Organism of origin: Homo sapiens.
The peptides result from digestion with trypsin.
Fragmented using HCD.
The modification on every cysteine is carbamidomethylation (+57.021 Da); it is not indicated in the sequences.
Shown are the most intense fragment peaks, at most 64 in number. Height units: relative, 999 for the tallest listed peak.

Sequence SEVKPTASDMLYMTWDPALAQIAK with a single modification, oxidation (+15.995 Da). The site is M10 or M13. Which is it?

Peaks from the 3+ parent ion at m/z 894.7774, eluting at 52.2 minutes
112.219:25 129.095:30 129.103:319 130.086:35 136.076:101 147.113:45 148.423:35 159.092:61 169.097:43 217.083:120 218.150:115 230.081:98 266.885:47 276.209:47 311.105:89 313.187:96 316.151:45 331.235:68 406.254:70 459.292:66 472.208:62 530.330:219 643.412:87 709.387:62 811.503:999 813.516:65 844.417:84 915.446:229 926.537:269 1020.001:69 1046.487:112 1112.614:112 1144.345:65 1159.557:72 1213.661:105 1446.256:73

Position of the modification: M13. Written out: SEVKPTASDMLYM(ox)TWDPALAQIAK. There is a fit between b10 at 1046.487 and b11 at 1159.557 and M13, and none between b10 at 1046.487 and b11 at 1159.557 and M10.

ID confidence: firm
Fragment matches:
129.103 y1-H2O
130.086 y1-NH3
136.076 imm Y
147.113 y1
159.092 imm W
169.097 int PA
217.083 b2
218.150 y2
311.105 int YM(ox)
313.187 int LAQ
316.151 b3
331.235 y3
406.254 y8(2+)
459.292 y4
472.208 int PTASD
530.330 y5
643.412 y6
811.503 y8
915.446 b9
926.537 y9
1046.487 b10
1112.614 y10
1159.557 b11
1213.661 y11